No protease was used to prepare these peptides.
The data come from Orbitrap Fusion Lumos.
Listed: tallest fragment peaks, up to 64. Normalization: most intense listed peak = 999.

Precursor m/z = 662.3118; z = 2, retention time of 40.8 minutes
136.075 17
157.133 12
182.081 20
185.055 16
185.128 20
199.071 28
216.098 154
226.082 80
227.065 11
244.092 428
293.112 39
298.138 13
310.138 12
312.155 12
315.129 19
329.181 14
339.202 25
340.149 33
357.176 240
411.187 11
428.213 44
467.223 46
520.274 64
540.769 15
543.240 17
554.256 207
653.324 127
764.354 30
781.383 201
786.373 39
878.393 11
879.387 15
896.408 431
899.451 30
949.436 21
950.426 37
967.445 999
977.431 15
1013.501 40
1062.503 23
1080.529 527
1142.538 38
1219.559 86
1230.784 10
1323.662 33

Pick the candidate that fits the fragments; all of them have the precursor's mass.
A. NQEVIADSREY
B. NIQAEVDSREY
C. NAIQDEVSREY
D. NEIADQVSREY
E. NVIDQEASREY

D fits best.

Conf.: confident, 99%
Peaks accounted for: 967.445 [y8] | 1080.529 [y9] | 896.408 [y7] | 244.092 [b2] | 357.176 [b3] | 554.256 [y4] | 781.383 [y6] | 216.098 [a2] | 653.324 [y5] | 226.082 [b2-18] | 467.223 [y3] | 428.213 [b4] | 1013.501 [b9] | 293.112 [y2-18] | 1142.538 [b10] | 950.426 [y8-17] | 340.149 [b3-17] | 764.354 [y6-17] | 949.436 [y8-18] | 185.128 [int. IA] | 182.081 [y1] | 315.129 [int. ADQ] | 136.075 [Y immonium] | 543.240 [b5] | 540.769 [y9^2] | 879.387 [y7-17] | 329.181 [a3] | 157.133 [int. IA-28] | 227.065 [b2-17] | 878.393 [y7-18] | 411.187 [b4-17]